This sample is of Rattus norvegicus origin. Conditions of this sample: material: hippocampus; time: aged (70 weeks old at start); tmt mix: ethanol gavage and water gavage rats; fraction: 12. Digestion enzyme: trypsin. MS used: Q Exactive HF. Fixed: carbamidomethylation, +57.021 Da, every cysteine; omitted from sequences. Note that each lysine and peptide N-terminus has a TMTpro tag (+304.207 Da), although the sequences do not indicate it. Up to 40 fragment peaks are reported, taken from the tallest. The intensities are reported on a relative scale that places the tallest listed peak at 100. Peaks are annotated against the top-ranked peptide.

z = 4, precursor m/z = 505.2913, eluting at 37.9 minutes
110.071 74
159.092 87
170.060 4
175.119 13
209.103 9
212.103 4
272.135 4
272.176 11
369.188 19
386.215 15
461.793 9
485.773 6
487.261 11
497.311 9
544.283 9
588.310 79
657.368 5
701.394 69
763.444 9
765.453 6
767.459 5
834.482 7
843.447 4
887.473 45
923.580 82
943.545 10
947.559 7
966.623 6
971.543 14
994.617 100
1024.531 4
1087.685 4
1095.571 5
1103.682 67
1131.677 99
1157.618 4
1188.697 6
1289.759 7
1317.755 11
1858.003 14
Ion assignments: y1 +R = 175.119, y3 +PN = 386.215, y4 +T = 487.261, y5 +T = 588.310, y6 +I = 701.394, y7 +W = 887.473, y8 +H = 1024.531, y9 +A = 1095.571, b3 +KAD = 923.580, b4 +A = 994.617, b5 +H = 1131.677, b6 +W = 1317.755, y2-NH3 = 272.135, y3-NH3 = 369.188, a4 = 966.623, a5 = 1103.682, a6 = 1289.759, internal AH = 209.103, internal PN = 212.103, immonium H = 110.071, immonium W = 159.092
Call: KADAHWITTPNR (99%)
Formula: C78[13C]14H146N22[15N]4O24 | Monoisotopic mass: 2017.1354 Da | Cleavages seen: 8 of 11 | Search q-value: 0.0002 | From protein: Gamma-aminobutyric acid receptor subunit gamma-2 (Gabrg2, P18508) | Species: Rattus norvegicus | Precursor neutral mass: 2017.136 Da | Residues the ladder does not order: K1-D3, P10-N11